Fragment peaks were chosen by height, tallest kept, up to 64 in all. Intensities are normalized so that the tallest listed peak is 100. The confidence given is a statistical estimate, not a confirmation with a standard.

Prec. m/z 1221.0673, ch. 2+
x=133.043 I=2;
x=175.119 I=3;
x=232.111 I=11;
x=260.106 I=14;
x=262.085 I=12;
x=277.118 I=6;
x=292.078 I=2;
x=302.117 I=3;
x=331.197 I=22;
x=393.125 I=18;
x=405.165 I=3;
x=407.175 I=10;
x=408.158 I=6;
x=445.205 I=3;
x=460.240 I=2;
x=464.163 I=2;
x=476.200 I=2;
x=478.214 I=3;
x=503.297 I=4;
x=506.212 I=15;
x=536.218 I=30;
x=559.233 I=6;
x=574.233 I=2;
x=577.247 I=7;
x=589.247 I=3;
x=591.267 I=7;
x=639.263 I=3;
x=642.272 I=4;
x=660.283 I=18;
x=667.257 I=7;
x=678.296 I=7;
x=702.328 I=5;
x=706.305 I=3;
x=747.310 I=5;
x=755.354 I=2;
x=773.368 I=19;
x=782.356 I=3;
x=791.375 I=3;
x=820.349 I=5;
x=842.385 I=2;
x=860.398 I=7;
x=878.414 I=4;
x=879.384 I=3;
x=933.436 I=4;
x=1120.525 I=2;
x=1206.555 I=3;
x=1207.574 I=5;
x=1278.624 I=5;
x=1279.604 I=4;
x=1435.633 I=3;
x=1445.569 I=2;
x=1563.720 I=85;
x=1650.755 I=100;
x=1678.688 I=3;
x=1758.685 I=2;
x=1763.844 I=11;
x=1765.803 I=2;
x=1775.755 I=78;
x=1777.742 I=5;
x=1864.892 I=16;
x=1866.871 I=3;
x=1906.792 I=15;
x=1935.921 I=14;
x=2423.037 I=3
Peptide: TC[+57.0215]MIATISPGMASC[+57.0215]ENTLNTLR [0.99]
Mods: carbamidomethylation on C2 and carbamidomethylation on C14
Chemical formula: C98H169N29O35S4
Precursor mass error: -0.7 ppm
Bond coverage: 12 of 21
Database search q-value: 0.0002
Source protein: Kinesin-like protein KIF2A (KIF2A, O00139)
Residues: 524-545
Stretches of unproven order: T1-C2, P9-M11, C14-L18, N19-L21
Peak annotations: 1650.755 [y15], 1563.720 [y14], 773.368 [b7-H2O], 393.125 [b3], 660.283 [b6-H2O], 1864.892 [y17], 506.212 [b4], 1935.921 [y18], 260.106 [int(GMA)], 262.085 [b2], 1763.844 [y16], 860.398 [b8-H2O], 678.296 [b6], 577.247 [b5], 559.233 [b5-H2O], 1278.624 [y11], 1207.574 [y10], 878.414 [b8], 503.297 [y4], 478.214 [a4], 782.356 [y14++], 175.119 [y1], 791.375 [b7], 405.165 [int(C[+57.0215]MI)], 133.043 [imm. C(cam)], 1120.525 [y9], 476.200 [int(C[+57.0215]MIA)], 292.078 [int(C[+57.0215]M)]

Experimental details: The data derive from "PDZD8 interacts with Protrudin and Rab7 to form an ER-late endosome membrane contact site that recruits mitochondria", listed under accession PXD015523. Organism of origin: Homo sapiens. Conditions of this sample: strain: HCT116; material: cells; treatment: DSP crosslinking; extract: immunoprecipitation, on-bead tryptic digest. Proteolysis was carried out with trypsin. Instrument | Q Exactive Plus. Charge deconvolution was applied to those fragments whose charge was readable.